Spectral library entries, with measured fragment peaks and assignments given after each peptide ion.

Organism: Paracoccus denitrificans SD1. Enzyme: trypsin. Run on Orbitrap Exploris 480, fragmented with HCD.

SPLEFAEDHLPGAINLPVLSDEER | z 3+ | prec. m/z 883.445
183.150 Th, 16 <int. PL-CO>
185.092 Th, 76 <b2+>
197.128 Th, 56 <int. PV>
200.140 Th, 25 <int. IN-CO>
201.123 Th, 120 <int. LS>
211.144 Th, 31 <int. PL>
226.119 Th, 57 <int. PGA>
228.134 Th, 35 <int. IN>
229.118 Th, 46
233.095 Th, 27
280.166 Th, 25 <b3-H2O+>
286.140 Th, 61
298.176 Th, 64 <b3+>
304.162 Th, 42 <y2+>
311.207 Th, 26
339.203 Th, 32 <int. LPGA>
427.218 Th, 103 <b4+>
433.207 Th, 51 <y3+>
436.216 Th, 23
453.243 Th, 61 <int. PGAIN>
472.738 Th, 145 <y8++>
513.727 Th, 48 <b9++>
566.253 Th, 24
566.332 Th, 36 <int. PGAINL>
574.285 Th, 34 <b5+>
635.261 Th, 94 <y5+>
645.324 Th, 14 <b6+>
647.311 Th, 36 <b12++>
668.830 Th, 30
682.824 Th, 85 <b13++>
683.330 Th, 104 <b13++ iso1>
713.319 Th, 43
725.370 Th, 14
725.873 Th, 26
739.367 Th, 44 <b14++>
748.346 Th, 161 <y6+>
755.399 Th, 69 <y14++>
773.885 Th, 26
774.369 Th, 25 <b7+>
787.384 Th, 15 <b15-H2O++>
793.922 Th, 15
794.413 Th, 32
796.393 Th, 97 <b15++>
835.464 Th, 32
842.370 Th, 36
847.418 Th, 73 <y7+>
850.968 Th, 32
852.940 Th, 43 <b16++>
858.509 Th, 52
889.388 Th, 46 <b8+>
907.495 Th, 38
935.994 Th, 104
943.509 Th, 46
943.996 Th, 31
944.468 Th, 999 <y8+>
955.454 Th, 33
989.544 Th, 34
993.010 Th, 48
993.524 Th, 45
998.463 Th, 14 <a9+>
1000.045 Th, 27
1018.501 Th, 14
1023.549 Th, 29
1026.449 Th, 67 <b9+>
1052.510 Th, 34
1057.556 Th, 73 <y9+>
1059.038 Th, 31
1106.576 Th, 25
1109.063 Th, 49
1111.548 Th, 36 <y20++>
1117.562 Th, 40
1122.632 Th, 46
1123.617 Th, 25
1139.535 Th, 174 <b10+>
1163.604 Th, 46
1165.569 Th, 39
1171.595 Th, 159 <y10+>
1176.581 Th, 40
1179.596 Th, 27
1182.568 Th, 33
1203.672 Th, 25
1211.089 Th, 14
1211.604 Th, 42
1232.620 Th, 24 <y22++>
1235.704 Th, 31
1250.636 Th, 31
1278.638 Th, 27
1284.676 Th, 29 <y11+>
1294.612 Th, 35
1364.640 Th, 81 <b13+>
1366.704 Th, 40
1367.738 Th, 28
1413.713 Th, 41
1414.694 Th, 29
1477.744 Th, 51 <b14+>
1478.722 Th, 34
1509.789 Th, 149 <y14+>
1574.808 Th, 15
1591.784 Th, 59 <b15+>
1704.848 Th, 54 <b16+>
ID confidence: 99%

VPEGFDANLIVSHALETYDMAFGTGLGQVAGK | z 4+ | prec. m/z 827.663
227.103 Th, 50 <int. PE>
247.074 Th, 30 <int. DM>
275.171 Th, 238 <y3+>
279.098 Th, 68 <int. YD>
284.124 Th, 27 <int. PEG>
285.156 Th, 34 <int. GQV>
288.135 Th, 41 <int. FGT-H2O>
299.171 Th, 25 <int. ANL>
306.146 Th, 26 <int. FGT>
318.112 Th, 25 <int. DMA>
326.171 Th, 36 <b3+>
356.192 Th, 38 <int. GLGQ>
374.240 Th, 129 <y4+>
380.146 Th, 90 <int. TYD>
406.734 Th, 44 <y9-H2O++>
415.741 Th, 26 <y9++>
435.246 Th, 102 <y10-H2O++>
472.229 Th, 24
502.304 Th, 54 <y5+>
508.783 Th, 96 <y11-H2O++>
509.189 Th, 39 <int. ETYD>
517.786 Th, 51 <y11++>
530.261 Th, 41 <b5+>
546.219 Th, 64 <int. PEGFD>
559.319 Th, 468 <y6+>
595.316 Th, 44
645.285 Th, 38 <b6+>
666.354 Th, 36
672.405 Th, 145 <y7+>
676.342 Th, 32 <y14++>
690.351 Th, 35 <b13++>
716.329 Th, 30 <b7+>
725.870 Th, 103 <b14++>
729.425 Th, 443 <y8+>
742.385 Th, 27
758.693 Th, 28
782.411 Th, 129 <b15++>
797.401 Th, 61
813.437 Th, 38 <y9-NH3+>
830.354 Th, 55
830.492 Th, 184
831.474 Th, 72
833.448 Th, 25
838.916 Th, 40
844.387 Th, 26
846.933 Th, 241 <b16++>
869.484 Th, 190 <y10-H2O+>
874.079 Th, 30
887.494 Th, 622 <y10+>
888.953 Th, 150 <b17-NH3++>
889.478 Th, 128
897.457 Th, 121 <b17++>
917.400 Th, 76
920.948 Th, 24 <y18-NH3++>
943.453 Th, 100 <b9+>
957.473 Th, 27
964.983 Th, 27 <y19++>
970.486 Th, 34 <b18-NH3++>
978.978 Th, 36 <b18++>
979.490 Th, 57
986.970 Th, 165
1014.491 Th, 24
1015.494 Th, 27
1016.521 Th, 142
1017.553 Th, 94
1018.532 Th, 28
1027.495 Th, 33 <b19-H2O++>
1027.997 Th, 67 <b19-NH3++>
1034.563 Th, 332 <y11+>
1036.504 Th, 999 <b19++>
1050.511 Th, 24
1052.487 Th, 30
1052.990 Th, 61
1056.534 Th, 99 <b10+>
1074.509 Th, 23
1079.010 Th, 24
1079.506 Th, 36
1087.597 Th, 53 <y12-H2O+>
1088.006 Th, 80
1089.537 Th, 25
1093.521 Th, 32 <b20-NH3++>
1102.021 Th, 82 <b20++>
1102.523 Th, 161 <b20++ iso1>
1105.602 Th, 79 <y12+>
1129.047 Th, 38
1129.544 Th, 78
1137.542 Th, 115 <b21++>
1155.602 Th, 50 <b11+>
1218.557 Th, 29
1242.633 Th, 29 <b12+>
1351.658 Th, 26 <y14+>
1379.700 Th, 25 <b13+>
1427.717 Th, 22
1451.727 Th, 23
1464.745 Th, 29
1542.750 Th, 23
1563.808 Th, 27 <b15+>
1594.798 Th, 29
1692.868 Th, 29 <b16+>
1694.847 Th, 23
ID confidence: 99%

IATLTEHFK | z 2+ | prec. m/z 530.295
74.061 Th, 26 <immonium T>
84.045 Th, 14 <immonium E-H2O>
84.081 Th, 110 <immonium K-NH3>
86.097 Th, 999 <immonium L/I>
97.274 Th, 14
97.364 Th, 16
110.072 Th, 62 <immonium H>
120.081 Th, 33 <immonium F>
129.102 Th, 109 <y1-H2O+>
130.086 Th, 45 <y1-NH3+>
136.076 Th, 67
143.118 Th, 50
145.097 Th, 18 <int. AT-CO>
147.113 Th, 80 <y1+>
157.134 Th, 361 <a2+>
171.113 Th, 23
173.092 Th, 43 <int. AT>
175.118 Th, 26
185.129 Th, 311 <b2+>
185.164 Th, 22
187.144 Th, 129 <int. TL-CO>
197.128 Th, 15 <int. TL-H2O>
202.082 Th, 41
213.159 Th, 13
215.139 Th, 54 <int. TL>
242.149 Th, 15
249.159 Th, 15
267.108 Th, 14 <int. EH>
268.165 Th, 57 <b3-H2O+>
285.134 Th, 22 <int. HF>
286.176 Th, 70 <b3+>
294.181 Th, 59 <y2+>
341.182 Th, 16
353.254 Th, 25
368.156 Th, 23 <int. TEH>
381.250 Th, 13 <b4-H2O+>
387.711 Th, 30 <y6++>
407.707 Th, 19
429.231 Th, 85 <y7-H2O++>
431.240 Th, 110 <y3+>
438.233 Th, 65 <y7++>
443.227 Th, 34
464.748 Th, 81 <y8-H2O++>
473.753 Th, 28 <y8++>
515.221 Th, 18 <int. TEHF>
521.289 Th, 30 <prec-H2O++>
554.289 Th, 19
560.283 Th, 40 <y4+>
582.284 Th, 40
587.273 Th, 34
653.320 Th, 18
661.330 Th, 221 <y5+>
674.376 Th, 30
688.319 Th, 18
729.355 Th, 36
745.409 Th, 43
774.414 Th, 118 <y6+>
800.393 Th, 19
817.472 Th, 14
857.444 Th, 22 <y7-H2O+>
858.472 Th, 14
875.461 Th, 314 <y7+>
888.444 Th, 26
928.490 Th, 47 <y8-H2O+>
929.481 Th, 19 <y8-NH3+>
946.499 Th, 189 <y8+>
ID confidence: 99%

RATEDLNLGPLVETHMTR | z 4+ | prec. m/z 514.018
143.118 Th, 75 <int. LG-CO>
147.112 Th, 35
155.081 Th, 203 <int. GP>
157.134 Th, 27
158.094 Th, 15 <y1-NH3+>
159.092 Th, 22
171.112 Th, 39 <int. LG>
173.128 Th, 33
175.119 Th, 191 <y1+>
183.113 Th, 32
183.149 Th, 236 <int. PL-CO>
185.091 Th, 18
185.128 Th, 18
185.165 Th, 90 <int. LV-CO>
189.084 Th, 14
197.127 Th, 18
200.139 Th, 72 <int. LN-CO>
201.123 Th, 88 <int. DL-CO>
211.144 Th, 200 <int. PL>
213.087 Th, 19
213.160 Th, 23 <int. LV>
217.135 Th, 27
226.360 Th, 14
227.174 Th, 16
228.134 Th, 73 <int. LN>
229.118 Th, 33 <int. DL>
240.171 Th, 31
244.165 Th, 95
251.103 Th, 20
260.142 Th, 27
268.165 Th, 153 <int. LGP>
272.635 Th, 31 <y4++>
276.166 Th, 65 <y2+>
283.112 Th, 19
310.211 Th, 62 <int. PLV>
313.211 Th, 16
323.159 Th, 70 <y5++>
329.192 Th, 34 <b3+>
331.207 Th, 22
339.239 Th, 68
340.148 Th, 14
343.675 Th, 34 <b6++>
345.223 Th, 37
361.858 Th, 181 <y9+++>
367.237 Th, 17
370.159 Th, 16
378.676 Th, 18 <y6-H2O++>
387.682 Th, 19 <y6++>
400.699 Th, 24 <b7++>
407.205 Th, 92 <y3+>
409.967 Th, 17
434.729 Th, 24
437.216 Th, 130 <y7++>
457.239 Th, 38 <b8++>
458.236 Th, 87 <b4+>
458.306 Th, 18
468.269 Th, 35
477.731 Th, 20
478.272 Th, 28
480.183 Th, 20
482.760 Th, 27
492.189 Th, 23
493.760 Th, 118 <y8++>
501.278 Th, 24
509.758 Th, 61 <prec-NH3++++>
510.014 Th, 19 <prec-NH3++++ iso1>
521.245 Th, 19
531.815 Th, 32
542.283 Th, 319 <y9++>
544.266 Th, 155 <y4+>
555.254 Th, 35 <b5-H2O+>
556.240 Th, 24 <b5-NH3+>
570.796 Th, 337 <y10++>
573.262 Th, 999 <b5+>
597.335 Th, 32
627.334 Th, 70 <y11++>
640.315 Th, 23
645.314 Th, 253 <y5+>
662.352 Th, 20
667.329 Th, 19
674.373 Th, 21
686.347 Th, 311 <b6+>
699.387 Th, 25
735.372 Th, 22
745.406 Th, 33
755.347 Th, 25
757.346 Th, 22
772.393 Th, 88 <a7+>
774.356 Th, 490 <y6+>
782.372 Th, 19 <b7-H2O+>
800.388 Th, 708 <b7+>
828.432 Th, 23
873.422 Th, 461 <y7+>
929.423 Th, 25
934.533 Th, 119
935.522 Th, 62
953.464 Th, 84 <b9-NH3+>
970.501 Th, 29 <b9+>
986.510 Th, 154 <y8+>
1140.584 Th, 28 <y10+>
ID confidence: 99%

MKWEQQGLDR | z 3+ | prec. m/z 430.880
97.362 Th, 122
98.984 Th, 33
101.071 Th, 320 <immonium Q>
101.107 Th, 65 <immonium K>
102.055 Th, 148 <immonium E>
104.053 Th, 692 <immonium M>
110.072 Th, 151
112.087 Th, 69 <immonium R-NH3>
116.070 Th, 30
120.081 Th, 187
128.082 Th, 55
129.066 Th, 124
129.102 Th, 999
130.050 Th, 36
130.065 Th, 251
130.086 Th, 139
136.075 Th, 106
143.118 Th, 278
147.113 Th, 234
155.081 Th, 63
157.133 Th, 83
158.092 Th, 58 <y1-NH3+>
159.091 Th, 227 <immonium W>
167.055 Th, 115
170.060 Th, 117
171.113 Th, 145
171.149 Th, 35
173.092 Th, 36
173.128 Th, 35
175.119 Th, 678 <y1+>
183.078 Th, 55
186.087 Th, 58
186.124 Th, 95
187.072 Th, 31
187.108 Th, 33
187.144 Th, 96
189.087 Th, 86
197.129 Th, 30
199.180 Th, 32
201.123 Th, 65
204.135 Th, 72
207.113 Th, 77
212.139 Th, 34
216.099 Th, 108
217.081 Th, 34
218.150 Th, 102
230.113 Th, 159
240.097 Th, 74
251.149 Th, 71
254.149 Th, 30
260.142 Th, 84 <b2+>
270.156 Th, 67
271.176 Th, 31
273.118 Th, 65 <y2-NH3+>
275.207 Th, 64
285.653 Th, 73 <y5-H2O++>
288.135 Th, 62 <b4++>
288.202 Th, 33
290.145 Th, 303 <y2+>
301.187 Th, 30
316.129 Th, 73
343.017 Th, 54
343.198 Th, 73
345.178 Th, 56
349.682 Th, 60 <y6-H2O++>
359.028 Th, 232
360.029 Th, 551
361.026 Th, 646
365.181 Th, 31
371.174 Th, 30
374.179 Th, 32
403.231 Th, 164 <y3+>
412.218 Th, 568
442.266 Th, 56
446.221 Th, 77 <b3+>
460.249 Th, 740 <y4+>
466.718 Th, 127
474.264 Th, 34
499.225 Th, 59
517.272 Th, 31
522.280 Th, 114
559.344 Th, 59
560.353 Th, 166
563.273 Th, 139
571.285 Th, 233 <y5-NH3+>
580.295 Th, 211 <y9++>
588.308 Th, 213 <y5+>
592.291 Th, 74
644.370 Th, 150
659.417 Th, 60
682.319 Th, 89
689.368 Th, 80
699.344 Th, 66 <y6-NH3+>
716.369 Th, 54 <y6+>
793.347 Th, 60
810.366 Th, 59
827.395 Th, 60 <y7-H2O+>
845.404 Th, 85 <y7+>
1014.455 Th, 37 <y8-NH3+>
1031.485 Th, 85 <y8+>
ID confidence: 99%